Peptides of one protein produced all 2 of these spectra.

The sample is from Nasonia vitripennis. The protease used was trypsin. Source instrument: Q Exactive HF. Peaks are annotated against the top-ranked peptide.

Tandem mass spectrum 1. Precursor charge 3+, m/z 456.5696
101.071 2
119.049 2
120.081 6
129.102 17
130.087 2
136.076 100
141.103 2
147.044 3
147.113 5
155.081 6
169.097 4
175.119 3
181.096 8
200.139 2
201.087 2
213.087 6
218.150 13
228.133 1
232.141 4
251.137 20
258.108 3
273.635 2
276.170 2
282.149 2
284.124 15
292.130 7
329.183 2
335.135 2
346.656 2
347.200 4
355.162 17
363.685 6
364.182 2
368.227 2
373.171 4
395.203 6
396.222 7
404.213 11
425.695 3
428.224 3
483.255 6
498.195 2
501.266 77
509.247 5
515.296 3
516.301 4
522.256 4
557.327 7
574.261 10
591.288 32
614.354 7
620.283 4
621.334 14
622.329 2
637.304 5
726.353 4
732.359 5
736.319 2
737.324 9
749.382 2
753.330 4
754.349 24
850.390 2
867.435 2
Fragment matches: 147.113 [y1 +K], 218.150 [y2 +A], 404.213 [y4 +GE], 501.266 [y5 +P], 251.137 [y5 2+], 614.354 [y6 +I], 428.224 [b4], 591.288 [b5 +Y], 754.349 [b6 +Y], 867.435 [b7 +I], 129.102 [y1-H2O], 130.087 [y1-NH3], 200.139 [y2-H2O], 329.183 [y3-H2O], 483.255 [y5-H2O], 574.261 [b5-NH3], 737.324 [b6-NH3], 726.353 [a6], 155.081 [int(PG)], 201.087 [int(EA)], 258.108 [int(GEA)], 284.124 [int(PGE)], 335.135 [int(GNY)], 355.162 [int(PGEA)], 498.195 [int(GNYY)], 101.071 [imm(Q)], 136.076 [imm(Y)]
Rank 1: KQGNYYIPGEAK (0.99)
Likely co-fragmented peptide: FKAPAPDQNYGR/3 at m/z 455.23, with 175.119 [y1], 232.141 [y2], 276.170 [b2], 395.203 [y3], 509.247 [y4], 515.296 [b5], 637.304 [y5]

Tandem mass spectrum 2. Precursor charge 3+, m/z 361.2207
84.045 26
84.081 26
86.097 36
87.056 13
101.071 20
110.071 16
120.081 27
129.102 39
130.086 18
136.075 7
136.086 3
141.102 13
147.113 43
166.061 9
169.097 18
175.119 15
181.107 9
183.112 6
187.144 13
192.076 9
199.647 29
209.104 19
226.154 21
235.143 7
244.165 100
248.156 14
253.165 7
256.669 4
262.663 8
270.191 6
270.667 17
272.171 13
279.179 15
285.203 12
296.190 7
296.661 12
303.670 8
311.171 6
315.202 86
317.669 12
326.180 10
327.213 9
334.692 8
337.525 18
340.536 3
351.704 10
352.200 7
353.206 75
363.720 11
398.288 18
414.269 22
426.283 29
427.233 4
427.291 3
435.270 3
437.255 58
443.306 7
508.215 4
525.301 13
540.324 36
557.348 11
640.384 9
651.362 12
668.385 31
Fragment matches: 147.113 [y1 +K], 244.165 [y2 +P], 315.202 [y3 +A], 414.269 [y4 +V], 270.191 [b2 +IR], 327.213 [b3 +G], 426.283 [b4 +V], 540.324 [b5 +N], 270.667 [b5 2+], 668.385 [b6 +Q], 334.692 [b6 2+], 129.102 [y1-H2O], 130.086 [y1-NH3], 226.154 [y2-H2O], 525.301 [y5-NH3], 253.165 [b2-NH3], 651.362 [b6-NH3], 326.180 [b6-NH3 2+], 398.288 [a4], 640.384 [a6], 141.102 [int(AP-CO)], 169.097 [int(AP)], 84.045 [imm(Q-NH3)], 84.081 [imm(K-NH3)], 86.097 [imm(L/I)], 87.056 [imm(N)], 101.071 [imm(Q)]
Rank 1: IRGVNQVAPK (0.99)

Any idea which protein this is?
Large ribosomal subunit protein uL30 (100122272, A0A7M7QV56).

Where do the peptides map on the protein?
KQGNYYIPGEAK (97-108), IRGVNQVAPK (115-124).

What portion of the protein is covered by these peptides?
Residue count: 22 covered of 268 total (8%).